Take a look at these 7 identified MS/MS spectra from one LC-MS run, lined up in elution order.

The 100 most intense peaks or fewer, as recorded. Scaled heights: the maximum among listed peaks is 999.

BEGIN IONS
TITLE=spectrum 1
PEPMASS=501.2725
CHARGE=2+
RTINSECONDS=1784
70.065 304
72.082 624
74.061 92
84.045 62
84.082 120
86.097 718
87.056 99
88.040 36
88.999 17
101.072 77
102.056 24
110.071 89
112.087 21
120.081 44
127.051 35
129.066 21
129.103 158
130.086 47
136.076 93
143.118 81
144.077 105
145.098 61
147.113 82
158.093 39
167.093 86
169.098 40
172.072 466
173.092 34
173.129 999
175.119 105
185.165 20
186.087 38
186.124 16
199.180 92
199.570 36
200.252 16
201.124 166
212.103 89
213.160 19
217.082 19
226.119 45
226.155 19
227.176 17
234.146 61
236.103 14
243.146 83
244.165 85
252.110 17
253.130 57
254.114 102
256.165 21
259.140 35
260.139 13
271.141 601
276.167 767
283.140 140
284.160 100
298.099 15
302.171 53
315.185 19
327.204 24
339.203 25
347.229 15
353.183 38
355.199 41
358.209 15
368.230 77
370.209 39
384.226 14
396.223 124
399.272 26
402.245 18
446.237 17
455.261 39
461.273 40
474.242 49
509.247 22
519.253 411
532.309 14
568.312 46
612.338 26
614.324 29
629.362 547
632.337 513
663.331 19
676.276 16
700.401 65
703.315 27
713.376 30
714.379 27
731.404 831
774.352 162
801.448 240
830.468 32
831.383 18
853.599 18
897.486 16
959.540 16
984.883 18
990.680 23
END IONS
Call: NGVVLGADTR (prob. 99%)
Elemental formula: C41H72N14O15 | Bonds covered: 6 of 9 | Source protein: Proteasome subunit beta (G4VSW3) | Residues: 48-57 | Species: Schistosoma mansoni
Annotation: 731.404: y7 | 276.167: y2 | 86.097: immonium L/I | 72.082: immonium V | 271.141: b3 | 632.337: y6 | 172.072: b2 | 519.253: y5 | 175.119: y1 | 144.077: a2 | 254.114: b3-17 | 87.056: a1 | 74.061: immonium T | 243.146: a3 | 101.072: int. GA-28 | 253.130: b3-18 | 370.209: b4 | 158.093: y1-17 | 353.183: b4-17 | 88.040: immonium D | 259.140: y2-17 | 830.468: y8 | 614.324: y6-18 | 256.165: int. GVV | 129.066: int. GA | 112.087: immonium R-17 | 185.165: int. VL-28 | 217.082: int. DT | 213.160: int. VL

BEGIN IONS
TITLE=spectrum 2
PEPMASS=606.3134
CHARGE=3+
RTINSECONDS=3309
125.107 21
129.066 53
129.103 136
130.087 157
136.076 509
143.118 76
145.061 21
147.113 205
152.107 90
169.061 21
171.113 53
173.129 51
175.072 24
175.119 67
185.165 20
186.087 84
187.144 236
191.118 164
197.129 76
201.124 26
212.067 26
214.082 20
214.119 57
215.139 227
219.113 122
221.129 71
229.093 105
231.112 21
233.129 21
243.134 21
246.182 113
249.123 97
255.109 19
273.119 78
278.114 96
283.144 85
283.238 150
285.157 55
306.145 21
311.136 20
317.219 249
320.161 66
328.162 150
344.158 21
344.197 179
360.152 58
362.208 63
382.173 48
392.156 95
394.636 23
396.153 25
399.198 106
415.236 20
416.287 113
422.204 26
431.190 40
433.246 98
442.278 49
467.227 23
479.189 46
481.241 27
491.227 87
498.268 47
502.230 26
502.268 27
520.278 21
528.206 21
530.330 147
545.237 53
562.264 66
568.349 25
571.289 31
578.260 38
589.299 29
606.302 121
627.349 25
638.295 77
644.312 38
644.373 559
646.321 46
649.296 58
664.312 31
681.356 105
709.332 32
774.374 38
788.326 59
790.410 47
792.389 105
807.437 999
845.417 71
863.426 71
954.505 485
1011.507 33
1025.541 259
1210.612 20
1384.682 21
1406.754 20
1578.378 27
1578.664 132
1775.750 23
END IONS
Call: LTFASSGQAFYNNVAVK (prob. 99%)
Elemental formula: C83H125N21O25 | Bonds covered: 14 of 16 | Source protein: F-ATPase delta subunit (C4QJA1) | Residues: 30-46 | Species: Schistosoma mansoni
Annotation: 807.437: y7 | 644.373: y6 | 136.076: immonium Y | 954.505: y8 | 1025.541: y9 | 317.219: y3 | 187.144: a2 | 215.139: b2 | 147.113: y1 | 344.197: b3-18 | 191.118: int. FA-28 | 130.087: y1-17 | 328.162: int. NNV | 530.330: y5 | 129.103: y1-18 | 219.113: int. FA | 416.287: y4 | 246.182: y2 | 399.198: int. NNVA | 229.093: int. NN | 792.389: b8 | 433.246: b4 | 249.123: int. TF | 278.114: int. YN | 392.156: int. YNN | 491.227: int. YNNV | 186.087: int. GQ | 273.119: int. SGQ | 143.118: int. VA-28 | 197.129: b2-18 | 845.417: b9-18 | 863.426: b9 | 221.129: int. TF-28 | 320.161: int. TFA | 362.208: b3 | 360.152: int. SSGQ | 214.119: int. NV | 285.157: int. NVA | 171.113: int. VA | 790.410: y7-17 | 646.321: b7-18 | 774.374: b8-18 | 589.299: b6-18 | 502.268: b5-18 | 627.349: y6-17 | 175.072: int. SS | 520.278: b5 | 231.112: int. TF-18 | 1384.682: y13 | 344.158: int. SGQA | 145.061: int. SG | 306.145: int. FAS | 1210.612: y11 | 415.236: b4-18 | 255.109: int. SGQ-18

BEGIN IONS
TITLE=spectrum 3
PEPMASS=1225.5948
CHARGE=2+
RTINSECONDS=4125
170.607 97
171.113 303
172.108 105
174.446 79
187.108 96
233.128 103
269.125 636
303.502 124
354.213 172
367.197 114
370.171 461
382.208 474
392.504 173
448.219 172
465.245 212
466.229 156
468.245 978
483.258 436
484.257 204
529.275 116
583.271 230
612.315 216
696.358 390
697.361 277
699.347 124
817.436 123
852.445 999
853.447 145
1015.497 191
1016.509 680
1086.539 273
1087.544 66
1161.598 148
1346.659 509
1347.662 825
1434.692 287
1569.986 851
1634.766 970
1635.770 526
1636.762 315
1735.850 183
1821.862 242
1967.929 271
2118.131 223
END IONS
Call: TPGNLFSVGSGSPYAYGVLDTGYK (prob. 90%)
Elemental formula: C112H164N26O36 | Bonds covered: 10 of 23 | Source protein: Proteasome subunit beta (A0A5K4F079) | Residues: 183-206 | Species: Schistosoma mansoni
Annotation: 852.445: y8 | 468.245: y4 | 1634.766: y16 | 1347.662: y12 isotope | 269.125: int. PGN | 1635.770: y16 isotope | 1346.659: y12 | 382.208: int. PGNL | 370.171: b4 | 483.258: b5 | 696.358: y6 | 1636.762: y16 2nd isotope | 171.113: a2 | 697.361: y6 isotope | 1086.539: y10 | 1967.929: y19 | 583.271: y5 | 612.315: b6-18 | 465.245: b5-18 | 484.257: b5 isotope | 466.229: b5-17 | 853.447: y8 isotope | 699.347: b7-18 | 529.275: int. PGNLF | 367.197: y3 | 187.108: int. SV | 1087.544: y10 isotope

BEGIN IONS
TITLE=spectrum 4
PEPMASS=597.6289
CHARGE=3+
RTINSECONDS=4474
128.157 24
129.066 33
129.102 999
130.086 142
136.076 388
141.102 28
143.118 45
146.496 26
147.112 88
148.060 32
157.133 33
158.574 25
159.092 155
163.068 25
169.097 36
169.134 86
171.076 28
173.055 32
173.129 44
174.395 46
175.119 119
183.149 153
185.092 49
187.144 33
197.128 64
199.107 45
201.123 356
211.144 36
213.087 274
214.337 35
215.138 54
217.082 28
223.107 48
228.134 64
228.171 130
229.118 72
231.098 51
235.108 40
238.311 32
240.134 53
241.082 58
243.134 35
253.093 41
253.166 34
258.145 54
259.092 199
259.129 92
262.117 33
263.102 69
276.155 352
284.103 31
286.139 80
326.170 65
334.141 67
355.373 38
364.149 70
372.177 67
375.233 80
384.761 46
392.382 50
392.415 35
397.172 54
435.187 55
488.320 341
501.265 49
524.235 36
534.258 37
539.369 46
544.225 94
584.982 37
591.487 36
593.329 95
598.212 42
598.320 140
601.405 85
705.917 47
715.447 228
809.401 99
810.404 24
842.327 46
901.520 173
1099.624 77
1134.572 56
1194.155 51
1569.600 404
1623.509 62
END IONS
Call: DGIEELPDLTDFAVKE (prob. 90%)
Elemental formula: C79H123N17O30 | Bonds covered: 8 of 15 | Source protein: Proteasome subunit beta (A0A3Q0KHT5) | Residues: 178-193 | Species: Schistosoma mansoni
Annotation: 276.155: y2 | 809.401: y7 | 593.329: y5 | 544.225: b5 | 259.129: y2-17 | 286.139: b3 | 1134.572: y10 | 258.145: a3 | 397.172: b4-18 | 173.055: b2 | 148.060: y1 | 810.404: y7 isotope

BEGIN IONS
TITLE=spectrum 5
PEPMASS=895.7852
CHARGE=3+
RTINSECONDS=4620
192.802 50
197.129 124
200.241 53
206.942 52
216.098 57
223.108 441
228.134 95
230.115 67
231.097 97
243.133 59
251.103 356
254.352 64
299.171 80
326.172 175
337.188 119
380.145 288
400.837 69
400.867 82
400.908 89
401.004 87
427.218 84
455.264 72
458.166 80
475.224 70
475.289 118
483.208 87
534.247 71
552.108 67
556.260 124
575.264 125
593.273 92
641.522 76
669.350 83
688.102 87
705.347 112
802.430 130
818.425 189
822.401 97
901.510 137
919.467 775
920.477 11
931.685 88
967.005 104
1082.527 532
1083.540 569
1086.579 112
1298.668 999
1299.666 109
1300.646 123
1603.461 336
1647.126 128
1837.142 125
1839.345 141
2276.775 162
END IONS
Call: QVAMYPVETEITQLYTLDDSQLK (prob. 90%)
Elemental formula: C119H189N27O41S | Bonds covered: 8 of 22
Annotation: 919.467: y8 | 1083.540: y9 isotope | 1082.527: y9 | 818.425: y7 | 326.172: int. PVE | 575.264: b5-18 | 556.260: int. PVETE | 475.289: y4 | 705.347: y6 | 228.134: b2 | 593.273: b5 | 427.218: int. PVET | 299.171: b3 | 920.477: y8 isotope

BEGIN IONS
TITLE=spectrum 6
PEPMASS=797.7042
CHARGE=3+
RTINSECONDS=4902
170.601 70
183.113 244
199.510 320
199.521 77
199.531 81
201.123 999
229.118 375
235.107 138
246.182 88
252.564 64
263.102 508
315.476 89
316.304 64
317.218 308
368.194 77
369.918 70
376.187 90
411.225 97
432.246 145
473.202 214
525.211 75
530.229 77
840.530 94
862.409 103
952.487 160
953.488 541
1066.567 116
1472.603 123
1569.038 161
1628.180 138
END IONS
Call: EVFDLFDFWDGRDGM(ox)IDAVK (prob. 90%)
Elemental formula: C109H155N25O34S | Bonds covered: 5 of 19
Annotation: 201.123: a2 | 229.118: b2 | 317.218: y3 | 473.202: b4-18 | 432.246: y4 | 376.187: b3 | 246.182: y2

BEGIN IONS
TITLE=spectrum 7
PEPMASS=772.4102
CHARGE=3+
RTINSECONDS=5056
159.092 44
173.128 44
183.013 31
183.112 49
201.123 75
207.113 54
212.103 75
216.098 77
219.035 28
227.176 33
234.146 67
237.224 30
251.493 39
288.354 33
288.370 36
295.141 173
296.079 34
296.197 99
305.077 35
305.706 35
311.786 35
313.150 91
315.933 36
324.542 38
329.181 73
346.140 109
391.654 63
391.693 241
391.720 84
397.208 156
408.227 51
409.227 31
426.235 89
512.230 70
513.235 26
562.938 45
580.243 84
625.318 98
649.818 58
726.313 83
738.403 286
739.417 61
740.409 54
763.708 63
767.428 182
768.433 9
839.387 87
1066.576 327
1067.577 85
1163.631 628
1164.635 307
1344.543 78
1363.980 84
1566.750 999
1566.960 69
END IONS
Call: FSEFSQILSLPGGTILLDYSK (prob. 90%)
Elemental formula: C108H167N23O33 | Bonds covered: 9 of 20 | Source protein: Glucose-6-phosphate isomerase (G4VPH5) | Residues: 29-49 | Species: Schistosoma mansoni
Annotation: 1163.631: y11 | 1066.576: y10 | 1164.635: y11 isotope | 738.403: y6 | 397.208: y3 | 346.140: b3-18 | 625.318: y5 | 313.150: int. PGGT | 426.235: int. PGGTI | 839.387: b7 | 1067.577: y10 isotope | 580.243: b5-18 | 726.313: b6 | 216.098: int. GGT | 212.103: int. PGG | 329.181: int. SQI | 512.230: y4 | 234.146: y2 | 207.113: a2 | 513.235: y4 isotope

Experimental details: The sample under study is from Schistosoma mansoni. The sample: material: esophageal fragment; time: adult, 45 days after mouse infection. enzyme=trypsin.